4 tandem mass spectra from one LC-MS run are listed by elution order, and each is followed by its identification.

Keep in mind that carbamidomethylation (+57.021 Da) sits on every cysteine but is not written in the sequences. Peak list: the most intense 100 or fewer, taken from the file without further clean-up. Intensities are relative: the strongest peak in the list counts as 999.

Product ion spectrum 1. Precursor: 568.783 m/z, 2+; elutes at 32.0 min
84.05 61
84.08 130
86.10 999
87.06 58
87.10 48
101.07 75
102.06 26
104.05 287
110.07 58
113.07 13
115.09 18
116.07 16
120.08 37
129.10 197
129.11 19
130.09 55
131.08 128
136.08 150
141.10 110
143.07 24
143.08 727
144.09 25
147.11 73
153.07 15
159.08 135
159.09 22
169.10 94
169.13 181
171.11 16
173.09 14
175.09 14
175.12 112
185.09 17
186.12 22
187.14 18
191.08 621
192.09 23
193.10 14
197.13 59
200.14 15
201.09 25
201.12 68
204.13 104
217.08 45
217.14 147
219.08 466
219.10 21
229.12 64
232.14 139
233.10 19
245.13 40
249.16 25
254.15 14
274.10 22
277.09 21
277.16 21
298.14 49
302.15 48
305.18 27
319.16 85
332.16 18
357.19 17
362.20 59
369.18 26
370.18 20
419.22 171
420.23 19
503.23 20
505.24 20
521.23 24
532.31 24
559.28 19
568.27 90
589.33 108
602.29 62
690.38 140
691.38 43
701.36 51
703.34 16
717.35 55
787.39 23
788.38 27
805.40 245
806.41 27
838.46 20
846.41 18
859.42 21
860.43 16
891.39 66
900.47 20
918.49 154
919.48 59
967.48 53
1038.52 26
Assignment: SMIDTGIGGTGK
Est. probability: 99%
Molecular formula: C46H81N13O18S
Monoisotopic mass: 1135.5543 Da
Bond coverage: 10 of 11
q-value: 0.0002
Taxon: Escherichia coli
Observed mass: 1135.551 Da
What each peak is:
86.10 → immonium L/I
191.08 → a2
219.08 → b2
104.05 → immonium M
805.40 → y9
129.10 → y1-H2O
419.22 → y5
918.49 → y10
217.14 → internal MI-CO
690.38 → y8
159.08 → internal TG
84.08 → immonium K-NH3
131.08 → internal TG-CO
589.33 → y7
204.13 → y2
147.11 → y1
201.12 → internal ID-CO
229.12 → internal ID
362.20 → y4
130.09 → y1-NH3
87.10 → immonium L/I iso1
217.08 → internal DT
245.13 → internal MI
788.38 → y9-NH3
305.18 → y3
806.41 → y9 iso1
532.31 → y6
787.39 → y9-H2O
192.09 → a2 iso1
274.10 → internal DTG
186.12 → y2-H2O
900.47 → y10-H2O
420.23 → y5 iso1
332.16 → b3
171.11 → internal GI

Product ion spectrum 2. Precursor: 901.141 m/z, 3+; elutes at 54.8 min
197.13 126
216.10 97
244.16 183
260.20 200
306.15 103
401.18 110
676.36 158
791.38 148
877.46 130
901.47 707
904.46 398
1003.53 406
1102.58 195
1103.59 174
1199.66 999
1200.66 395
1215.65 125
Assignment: AAYSSGKPAIGVGAGNTPVVIDETADIK
Est. probability: 90%
Molecular formula: C118H193N31O41
Monoisotopic mass: 2700.3970 Da
Bond coverage: 9 of 27
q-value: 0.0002
Taxon: Escherichia coli
Observed mass: 2700.401 Da
What each peak is:
1199.66 → y11
1003.53 → b11
904.46 → y8
1200.66 → y11 iso1
260.20 → y2
1102.58 → b12
1103.59 → b12 iso1
676.36 → y6
791.38 → y7
877.46 → y27(3+)
197.13 → internal PV
306.15 → b3
216.10 → internal NT

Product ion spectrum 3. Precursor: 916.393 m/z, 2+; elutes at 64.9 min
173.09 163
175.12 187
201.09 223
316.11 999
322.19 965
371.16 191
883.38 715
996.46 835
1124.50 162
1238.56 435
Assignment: AEDMFNQLTDETDFR
Est. probability: 99%
Molecular formula: C77H114N20O30S
Monoisotopic mass: 1830.7730 Da
Bond coverage: 7 of 14
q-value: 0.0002
Taxon: Escherichia coli
Observed mass: 1830.771 Da
What each peak is:
316.11 → b3
322.19 → y2
996.46 → y8
883.38 → y7
1238.56 → y10
201.09 → b2
175.12 → y1
173.09 → a2

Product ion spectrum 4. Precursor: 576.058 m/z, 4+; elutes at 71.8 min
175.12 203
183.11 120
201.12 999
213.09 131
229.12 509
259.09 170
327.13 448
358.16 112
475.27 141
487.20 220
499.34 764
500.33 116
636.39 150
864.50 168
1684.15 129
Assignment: DLEEIPDNVIADLDIHPVKR
Est. probability: 90%
Molecular formula: C101H165N27O34
Monoisotopic mass: 2300.2012 Da
Bond coverage: 7 of 19
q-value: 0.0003
Taxon: Escherichia coli
Observed mass: 2300.203 Da
What each peak is:
201.12 → a2
499.34 → y4
229.12 → b2
327.13 → internal PDN
487.20 → b4
175.12 → y1
259.09 → internal EE
864.50 → y7
636.39 → y5
213.09 → internal PD
358.16 → b3

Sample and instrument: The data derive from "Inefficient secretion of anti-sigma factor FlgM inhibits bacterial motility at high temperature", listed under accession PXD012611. Biological source: Escherichia coli. Sample conditions: run type: fraction series; material: cells; pool: peptides of all growth temperatures (37°C and 42°C); extract: high pH reversed-phase peptide fraction. Cleavage enzyme: trypsin. Which instrument? Q Exactive.